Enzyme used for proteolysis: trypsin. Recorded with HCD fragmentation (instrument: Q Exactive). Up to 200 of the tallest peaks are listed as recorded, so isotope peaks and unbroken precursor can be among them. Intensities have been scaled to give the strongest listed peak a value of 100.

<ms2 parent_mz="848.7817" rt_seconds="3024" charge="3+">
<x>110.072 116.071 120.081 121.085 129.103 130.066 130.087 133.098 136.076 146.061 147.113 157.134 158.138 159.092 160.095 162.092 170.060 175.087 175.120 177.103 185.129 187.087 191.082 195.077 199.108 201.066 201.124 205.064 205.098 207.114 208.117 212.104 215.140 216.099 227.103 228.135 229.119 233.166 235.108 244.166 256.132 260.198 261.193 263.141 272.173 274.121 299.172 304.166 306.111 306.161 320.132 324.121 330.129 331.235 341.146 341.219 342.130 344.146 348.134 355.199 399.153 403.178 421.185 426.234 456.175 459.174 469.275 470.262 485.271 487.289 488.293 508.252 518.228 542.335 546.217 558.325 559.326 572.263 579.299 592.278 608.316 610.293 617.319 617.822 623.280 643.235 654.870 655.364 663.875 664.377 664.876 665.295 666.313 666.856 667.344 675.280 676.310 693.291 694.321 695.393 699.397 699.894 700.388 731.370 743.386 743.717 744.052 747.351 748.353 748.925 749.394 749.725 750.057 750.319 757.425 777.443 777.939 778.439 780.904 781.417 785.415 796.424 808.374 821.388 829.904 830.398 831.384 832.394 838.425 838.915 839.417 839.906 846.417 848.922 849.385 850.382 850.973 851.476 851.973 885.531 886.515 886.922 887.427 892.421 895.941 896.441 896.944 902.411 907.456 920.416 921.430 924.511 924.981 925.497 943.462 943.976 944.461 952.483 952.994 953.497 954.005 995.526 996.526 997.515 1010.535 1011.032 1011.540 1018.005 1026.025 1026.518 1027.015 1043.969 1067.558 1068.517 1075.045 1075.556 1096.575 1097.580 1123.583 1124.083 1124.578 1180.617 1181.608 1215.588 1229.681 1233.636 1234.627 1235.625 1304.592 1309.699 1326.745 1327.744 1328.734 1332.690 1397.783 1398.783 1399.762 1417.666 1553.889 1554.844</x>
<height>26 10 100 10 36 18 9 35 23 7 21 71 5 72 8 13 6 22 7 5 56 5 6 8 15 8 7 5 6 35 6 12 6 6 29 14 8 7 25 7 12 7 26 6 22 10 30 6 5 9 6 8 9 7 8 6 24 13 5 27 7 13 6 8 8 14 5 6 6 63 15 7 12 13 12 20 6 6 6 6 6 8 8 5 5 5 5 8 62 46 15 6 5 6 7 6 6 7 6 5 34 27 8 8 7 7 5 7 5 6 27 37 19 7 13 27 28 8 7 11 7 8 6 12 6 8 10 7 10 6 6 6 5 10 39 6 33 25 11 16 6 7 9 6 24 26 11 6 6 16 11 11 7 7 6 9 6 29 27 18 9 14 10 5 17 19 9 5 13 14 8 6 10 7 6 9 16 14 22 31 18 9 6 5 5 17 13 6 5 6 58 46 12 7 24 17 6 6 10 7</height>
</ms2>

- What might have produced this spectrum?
  AINPEN(+0.98)GFFGVAPGTSVKTNPNAIK
Match probability: 0.95

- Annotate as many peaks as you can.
  immonium F at 120.08, a(2) at 157.13, y(13)^2+ at 663.88, y(13) at 1326.75, b(2) at 185.13, y(13) isotope at 1327.74, y(13)^2+ isotope at 664.38, y(22)^3+ isotope at 749.73, y(1)-H2O at 129.10, y(14)^2+ at 699.40, y(17)^2+ at 850.97, y(22)^2+ isotope at 1124.08, b(3) at 299.17, y(16)^2+ isotope at 777.94, y(14)^2+ isotope at 699.89, y(22)^3+ at 749.39, y(16)^2+ at 777.44, y(17)^2+ isotope at 851.48, y(14) at 1397.78, int PEN(+0.98) at 342.13, y(22)^2+ at 1123.58, y(1) at 147.11, y(20)^2+ isotope at 1011.03, y(22)^3+ 2nd isotope at 750.06, y(22)^2+ 2nd isotope at 1124.58, y(20)^2+ at 1010.54, y(14) isotope at 1398.78, y(8) at 885.53, y(13)^2+ 2nd isotope at 664.88, int GVA at 228.14, y(5) at 542.34, y(7) at 757.43, int PGT at 256.13, y(17)^2+ 2nd isotope at 851.97, y(18)^2+ at 924.51, immonium F isotope at 121.09, y(16) at 1553.89, y(23)^2+ at 1180.62, y(20)^2+ 2nd isotope at 1011.54, y(1)-NH3 at 130.09, int PEN(+0.98)-H2O at 324.12, int NPE at 341.15, int NPEN(+0.98) at 456.18, y(13)-NH3^2+ at 655.36, y(16)^2+ 2nd isotope at 778.44, int PEN(+0.98)G at 399.15, int PEN(+0.98)GFF at 693.29, y(2) at 260.20, y(3) at 331.24, y(13)-NH3 at 1309.70, y(21)^2+ at 1075.05, int FGV at 304.17, y(15)^2+ at 748.93, b(6)-NH3 at 623.28, y(12) at 1229.68, a(2) isotope at 158.14, y(13)-H2O^2+ at 654.87